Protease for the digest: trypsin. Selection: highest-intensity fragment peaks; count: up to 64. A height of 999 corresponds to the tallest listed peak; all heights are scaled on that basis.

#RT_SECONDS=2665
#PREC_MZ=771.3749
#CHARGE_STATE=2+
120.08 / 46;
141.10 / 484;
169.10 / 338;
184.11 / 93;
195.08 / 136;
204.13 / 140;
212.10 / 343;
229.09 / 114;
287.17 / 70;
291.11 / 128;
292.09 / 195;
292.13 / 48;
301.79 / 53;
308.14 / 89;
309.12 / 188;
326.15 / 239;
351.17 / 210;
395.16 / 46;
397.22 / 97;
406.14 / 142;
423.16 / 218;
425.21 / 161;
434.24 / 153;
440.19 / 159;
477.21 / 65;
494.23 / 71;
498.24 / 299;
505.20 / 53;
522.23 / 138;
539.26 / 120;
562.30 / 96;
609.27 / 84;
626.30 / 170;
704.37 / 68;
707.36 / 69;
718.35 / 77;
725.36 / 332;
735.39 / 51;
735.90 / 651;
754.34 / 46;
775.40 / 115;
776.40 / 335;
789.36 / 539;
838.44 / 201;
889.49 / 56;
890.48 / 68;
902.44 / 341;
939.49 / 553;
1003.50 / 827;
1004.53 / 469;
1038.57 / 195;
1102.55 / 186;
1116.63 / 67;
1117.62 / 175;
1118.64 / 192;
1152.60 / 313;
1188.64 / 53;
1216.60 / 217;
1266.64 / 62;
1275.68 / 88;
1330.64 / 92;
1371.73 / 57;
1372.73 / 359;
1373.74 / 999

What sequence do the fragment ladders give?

The precursor at m/z 771.3749, charge 2+, has a neutral mass of 1540.735 Da.

Series: y; read from: C-terminus; start: water plus a proton (19.018):
y2 204.13: +185.11 = possibly G + K
y3 351.17: +147.04 = M(+15.99)
y4 498.24: +147.07 = F
y5 626.30: +128.06 = Q
y6 789.36: +163.06 = Y
y7 902.44: +113.08 = L/I
y8 1003.50: +101.06 = T
y9 1102.55: +99.05 = V
y10 1216.60: +114.05 = N
y11 1330.64: +114.04 = N
Remaining mass between the last y ion and MH+: 211.10 = possibly N + P

Beginning at a proton (1.007), read the b ions from the N-terminus:
b2 212.10: +211.09 = possibly N + P
b3 326.15: +114.05 = N
b4 440.19: +114.04 = N
b5 539.26: +99.07 = V

That gives [211.09]NNVTLYQFM(ox)[185.11]; these steps do not settle the rest. Leu and Ile weigh the same, so both are written L.

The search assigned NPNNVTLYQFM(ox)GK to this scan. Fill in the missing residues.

The gap of 211.09 is NP, calculated 211.096.
The gap of 185.11 is GK, calculated 185.116.
Peptide mass: 1540.734 Da (calculated).

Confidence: confident, 99%
Ions assigned: y2 +GK (204.13) | y3 +M(ox) (351.17) | y4 +F (498.24) | y5 +Q (626.30) | y6 +Y (789.36) | y7 +L (902.44) | y8 +T (1003.50) | y9 +V (1102.55) | y10 +N (1216.60) | y11 +N (1330.64) | b2 +NP (212.10) | b3 +N (326.15) | b4 +N (440.19) | b5 +V (539.26) | y3-CH4SO (287.17) | y4-CH4SO (434.24) | y5-CH4SO (562.30) | y5-NH3 (609.27) | y6-CH4SO (725.36) | y7-CH4SO (838.44) | y8-CH4SO (939.49) | y11-CH4SO (1266.64) | b2-NH3 (195.08) | b3-H2O (308.14) | b3-NH3 (309.12) | b4-NH3 (423.16) | b5-NH3 (522.23) | a2 (184.11) | int. PNNV (425.21) | imm. F (120.08)